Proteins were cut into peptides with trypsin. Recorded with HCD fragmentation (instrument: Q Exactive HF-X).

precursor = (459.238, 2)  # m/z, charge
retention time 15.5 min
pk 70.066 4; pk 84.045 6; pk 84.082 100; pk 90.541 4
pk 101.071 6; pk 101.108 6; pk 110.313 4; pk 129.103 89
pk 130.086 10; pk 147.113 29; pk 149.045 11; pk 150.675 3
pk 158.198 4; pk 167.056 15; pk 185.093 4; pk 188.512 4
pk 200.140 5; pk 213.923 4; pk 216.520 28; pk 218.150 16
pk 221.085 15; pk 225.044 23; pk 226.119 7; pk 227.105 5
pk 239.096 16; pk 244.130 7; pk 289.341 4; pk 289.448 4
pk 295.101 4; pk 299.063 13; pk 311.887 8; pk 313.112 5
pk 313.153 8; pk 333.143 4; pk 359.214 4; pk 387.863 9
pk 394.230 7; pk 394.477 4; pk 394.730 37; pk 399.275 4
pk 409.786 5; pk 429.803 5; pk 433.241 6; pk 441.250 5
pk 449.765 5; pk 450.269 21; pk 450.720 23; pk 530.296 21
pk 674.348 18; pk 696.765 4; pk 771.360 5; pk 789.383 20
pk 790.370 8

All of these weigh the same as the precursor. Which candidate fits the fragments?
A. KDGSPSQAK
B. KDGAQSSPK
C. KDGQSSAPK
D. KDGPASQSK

Option A, KDGSPSQAK.

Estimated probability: 99%
Peak assignments: 147.113 is y1 +K; 218.150 is y2 +A; 433.241 is y4 +SQ; 530.296 is y5 +P; 674.348 is y7 +GS; 789.383 is y8 +D; 244.130 is b2 +KD; 771.360 is b8; 129.103 is y1-H2O; 130.086 is y1-NH3; 200.140 is y2-H2O; 226.119 is b2-H2O; 227.105 is b2-NH3; 101.108 is a1; 450.720 is precursor-NH3++; 313.153 is internal PSQ; 70.066 is immonium P; 84.045 is immonium Q-NH3; 84.082 is immonium K-NH3; 101.071 is immonium Q